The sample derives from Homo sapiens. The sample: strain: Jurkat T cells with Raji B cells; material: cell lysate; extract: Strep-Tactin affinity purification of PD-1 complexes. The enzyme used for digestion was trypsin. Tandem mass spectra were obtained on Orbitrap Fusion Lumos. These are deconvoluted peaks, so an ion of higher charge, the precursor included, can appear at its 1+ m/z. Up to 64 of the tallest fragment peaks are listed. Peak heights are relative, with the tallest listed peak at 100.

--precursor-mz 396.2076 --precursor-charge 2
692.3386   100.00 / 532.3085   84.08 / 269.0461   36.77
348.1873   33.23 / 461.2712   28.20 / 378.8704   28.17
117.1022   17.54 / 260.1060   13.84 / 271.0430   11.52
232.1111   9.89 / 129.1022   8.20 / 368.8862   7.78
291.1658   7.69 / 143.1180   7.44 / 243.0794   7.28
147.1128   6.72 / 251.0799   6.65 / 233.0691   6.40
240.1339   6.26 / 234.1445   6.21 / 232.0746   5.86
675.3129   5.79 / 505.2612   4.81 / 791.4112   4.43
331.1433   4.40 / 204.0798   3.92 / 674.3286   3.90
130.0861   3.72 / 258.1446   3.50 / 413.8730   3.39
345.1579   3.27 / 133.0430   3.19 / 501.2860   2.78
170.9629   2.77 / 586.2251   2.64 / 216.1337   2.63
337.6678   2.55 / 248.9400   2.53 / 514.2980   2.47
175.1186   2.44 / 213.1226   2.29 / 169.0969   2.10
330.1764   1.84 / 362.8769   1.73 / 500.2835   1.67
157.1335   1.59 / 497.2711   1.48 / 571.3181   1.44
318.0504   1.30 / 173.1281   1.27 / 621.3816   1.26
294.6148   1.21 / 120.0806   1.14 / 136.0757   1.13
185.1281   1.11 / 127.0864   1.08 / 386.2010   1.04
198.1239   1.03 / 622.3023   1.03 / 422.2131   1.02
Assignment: VC[+57.0215]ALGGSK
How sure: firm
Competing matches: none
PTMs: carbamidomethylation on C2
Molecular formula: C32H58N10O11S
Theoretical neutral mass: 790.4007 Da
Precursor error: -0.1 ppm
Bonds covered: 7 of 7
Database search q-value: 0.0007
From protein: WD repeat-containing protein 1 (WDR1, O75083)
Location: 224-231
Organism: Homo sapiens
Ion assignments: y7 at 692.34, y6 at 532.31, y4 at 348.19, y5 at 461.27, b2 at 260.11, a2 at 232.11, y1-H2O at 129.10, y3 at 291.17, y1 at 147.11, y2 at 234.14, internal C[+57.0215]A at 232.07, y7-NH3 at 675.31, precursor at 791.41, b3 at 331.14, internal C[+57.0215]A-CO at 204.08, y7-H2O at 674.33, y1-NH3 at 130.09, y6-NH3^2 at 258.14, internal C[+57.0215]AL at 345.16, imm. C(cam) at 133.04, y2-H2O at 216.13, y7-H2O^2 at 337.67, y6-H2O at 514.30, y4-H2O at 330.18, internal AL-CO at 157.13, internal AL at 185.13